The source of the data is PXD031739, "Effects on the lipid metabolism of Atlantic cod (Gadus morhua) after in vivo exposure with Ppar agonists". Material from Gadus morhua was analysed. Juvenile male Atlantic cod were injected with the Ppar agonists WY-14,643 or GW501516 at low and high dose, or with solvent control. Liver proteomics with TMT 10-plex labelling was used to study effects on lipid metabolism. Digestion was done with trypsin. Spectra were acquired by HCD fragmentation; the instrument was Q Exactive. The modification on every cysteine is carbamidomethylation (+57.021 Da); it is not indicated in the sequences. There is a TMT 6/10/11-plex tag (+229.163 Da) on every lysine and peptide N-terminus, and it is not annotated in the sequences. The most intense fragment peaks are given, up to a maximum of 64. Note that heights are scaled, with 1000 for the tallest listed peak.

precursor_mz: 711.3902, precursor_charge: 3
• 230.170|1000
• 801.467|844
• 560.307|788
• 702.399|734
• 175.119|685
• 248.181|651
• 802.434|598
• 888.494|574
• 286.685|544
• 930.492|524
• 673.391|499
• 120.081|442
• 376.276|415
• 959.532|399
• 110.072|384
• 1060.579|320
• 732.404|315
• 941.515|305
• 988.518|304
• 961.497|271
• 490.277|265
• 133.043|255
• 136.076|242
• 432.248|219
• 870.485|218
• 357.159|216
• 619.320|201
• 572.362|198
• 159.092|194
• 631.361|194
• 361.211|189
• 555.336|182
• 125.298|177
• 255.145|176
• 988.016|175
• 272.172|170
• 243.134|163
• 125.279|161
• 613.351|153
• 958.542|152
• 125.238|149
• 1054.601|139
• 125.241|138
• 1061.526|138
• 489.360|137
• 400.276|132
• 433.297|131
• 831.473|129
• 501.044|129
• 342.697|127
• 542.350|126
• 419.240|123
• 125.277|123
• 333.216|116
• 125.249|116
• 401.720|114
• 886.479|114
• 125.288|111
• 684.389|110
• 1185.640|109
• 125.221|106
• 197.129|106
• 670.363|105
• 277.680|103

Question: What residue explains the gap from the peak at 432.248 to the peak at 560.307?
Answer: gap=128.059; residue=glutamine (Q); residue mass=128.059

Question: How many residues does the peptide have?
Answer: The peptide is 16 residues long.

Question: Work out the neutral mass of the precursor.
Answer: First m/z − 1.00728, then × 3: 2131.149 Da.

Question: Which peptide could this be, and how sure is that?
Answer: MAQLEQMLSALDQLRR [99%]

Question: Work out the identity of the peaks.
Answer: cleaved tag 230.170 | b3 560.307 | y1 175.119 | b5 802.434 | y4²⁺ 286.685 | b6 930.492 | b4 673.391 | y8-NH3 941.515 | b2 432.248 | y4 572.362 | b1 361.211 | y4-NH3 555.336 | y8 958.542 | y9-NH3 1054.601 | b7 1061.526 | a1 333.216 | y15²⁺ 886.479 | y10-NH3 1185.640 | y5-NH3 670.363